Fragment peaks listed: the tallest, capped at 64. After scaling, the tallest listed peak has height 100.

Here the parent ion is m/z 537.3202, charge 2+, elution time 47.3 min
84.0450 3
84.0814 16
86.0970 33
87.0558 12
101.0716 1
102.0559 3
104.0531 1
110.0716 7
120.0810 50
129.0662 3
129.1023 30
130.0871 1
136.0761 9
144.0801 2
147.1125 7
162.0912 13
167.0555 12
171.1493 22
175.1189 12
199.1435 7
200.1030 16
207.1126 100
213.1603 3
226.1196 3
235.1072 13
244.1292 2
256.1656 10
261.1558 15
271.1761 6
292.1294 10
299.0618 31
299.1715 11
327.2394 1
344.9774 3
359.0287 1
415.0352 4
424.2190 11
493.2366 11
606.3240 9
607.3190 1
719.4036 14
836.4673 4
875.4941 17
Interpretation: VVGVLLGSSSR
Probability: 99%
Not ruled out: -
Modifications: none
Monoisotopic mass: 1072.6241 Da
Precursor mass error: +1.7 ppm
Intensity explained: 25%
Cleavages seen: 6 of 10
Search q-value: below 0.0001
Stretches of unproven order: G7-S10
Peak assignments: {"86.0970": "imm(L/I)", "171.1493": "a2", "175.1189": "y1", "199.1435": "b2", "256.1656": "b3", "493.2366": "y5", "606.3240": "y6", "719.4036": "y7", "875.4941": "y9"}

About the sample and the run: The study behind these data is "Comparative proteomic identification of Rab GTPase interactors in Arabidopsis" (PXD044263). Sample organism: Arabidopsis thaliana. Sample details: strain: Col-0; material: roots; treatment: naphthyl acetic acid; dose: 5 µM; time: 3 days after treatment (17 days growth); medium: 0.3x Murashige and Skoog, 1% sucrose, liquid; extract: anti-GFP co-immunoprecipitation of crosslinked microsomes. Protease: trypsin. Measured on Q Exactive.